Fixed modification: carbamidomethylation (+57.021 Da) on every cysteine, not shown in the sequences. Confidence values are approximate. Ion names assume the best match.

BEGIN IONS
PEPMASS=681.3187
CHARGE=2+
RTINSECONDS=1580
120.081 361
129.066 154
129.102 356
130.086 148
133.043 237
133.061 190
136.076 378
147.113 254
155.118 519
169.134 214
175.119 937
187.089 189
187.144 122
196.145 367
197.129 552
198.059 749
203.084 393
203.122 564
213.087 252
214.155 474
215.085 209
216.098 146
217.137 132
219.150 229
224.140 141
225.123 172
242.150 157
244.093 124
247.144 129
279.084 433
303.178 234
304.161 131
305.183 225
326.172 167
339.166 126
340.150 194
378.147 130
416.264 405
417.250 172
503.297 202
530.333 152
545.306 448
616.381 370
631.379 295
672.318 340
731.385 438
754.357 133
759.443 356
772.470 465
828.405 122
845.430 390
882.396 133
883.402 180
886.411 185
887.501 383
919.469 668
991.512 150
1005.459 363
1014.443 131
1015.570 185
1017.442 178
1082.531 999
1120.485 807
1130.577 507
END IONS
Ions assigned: 133.043: imm(C(cam)); 175.119: y1; 214.155: a2; 224.140: b2-H2O; 225.123: b2-NH3; 242.150: b2; 303.178: y2; 339.166: b3-H2O; 340.150: b3-NH3; 416.264: y3; 545.306: y4; 672.318: prec-H2O²⁺; 731.385: y5; 828.405: y6-NH3; 845.430: y6; 1005.459: y7; 1120.485: y8
Top candidate: QLDCNWELQR
Probability correct: 99%
Mods: only the fixed ones; Chemical formula: C57H88N18O19S; Theoretical neutral mass: 1360.6194 Da; Mass error: +2.5 ppm; Bond coverage: 8 of 9; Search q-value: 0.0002; Protein: Xaa-Pro aminopeptidase 2 (XPNPEP2, A0A8V0YRT8); Position in protein: 282-291; Protein's organism: Gallus gallus

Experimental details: This one is from Gallus gallus. The study asks how gut bacteria of laying hens use myo-inositol, using anaerobic enrichment cultures from ileal and caecal digesta of three hens grown in minimal medium without myo-inositol, with unlabelled myo-inositol or with 13C-labelled myo-inositol. Cultures were sampled over a 36 h time course for metaproteomics with protein stable-isotope probing and 13C-NMR metabolomics. Recorded for this sample: material: enrichment culture cell pellet from caecal digesta; treatment: 13C-labelled myo-inositol, 1 mM; dose: 1 mM; time: 8 hour incubation; medium: anaerobic minimal medium, 39 °C. The digestion used trypsin. Mass spectrometer Q Exactive HF, fragmentation HCD.